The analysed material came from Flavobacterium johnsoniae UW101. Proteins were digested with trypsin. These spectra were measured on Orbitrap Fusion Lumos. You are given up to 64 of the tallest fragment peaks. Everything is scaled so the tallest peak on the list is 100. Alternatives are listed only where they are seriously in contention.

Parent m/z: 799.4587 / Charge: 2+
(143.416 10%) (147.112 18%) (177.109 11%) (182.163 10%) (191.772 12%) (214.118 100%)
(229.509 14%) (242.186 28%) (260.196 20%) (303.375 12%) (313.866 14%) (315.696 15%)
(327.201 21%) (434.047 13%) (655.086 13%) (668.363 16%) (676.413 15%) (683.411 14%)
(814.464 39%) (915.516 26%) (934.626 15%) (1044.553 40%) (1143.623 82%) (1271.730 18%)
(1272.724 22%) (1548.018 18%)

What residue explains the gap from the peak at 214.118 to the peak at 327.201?
The residue mass of leucine or isoleucine (L/I) is 113.084, which matches the gap of 113.083.

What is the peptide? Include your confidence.
1) VNIKVETPEKAEIK: 99%

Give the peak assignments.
[(147.112, "y1"), (214.118, "b2"), (242.186, "y2-H2O"), (260.196, "y2"), (327.201, "b3"), (668.363, "internal-PEKAEI"), (683.411, "b6"), (814.464, "y7"), (915.516, "y8"), (1044.553, "y9"), (1143.623, "y10")]

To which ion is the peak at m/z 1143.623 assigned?
m/z: 1143.623 | Ion: y10 | Description: the last 10 residues (VETPEKAEIK), charge 1+

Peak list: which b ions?
b2, b3 and b6.

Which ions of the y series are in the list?
y1, y2, y7, y8, y9 and y10.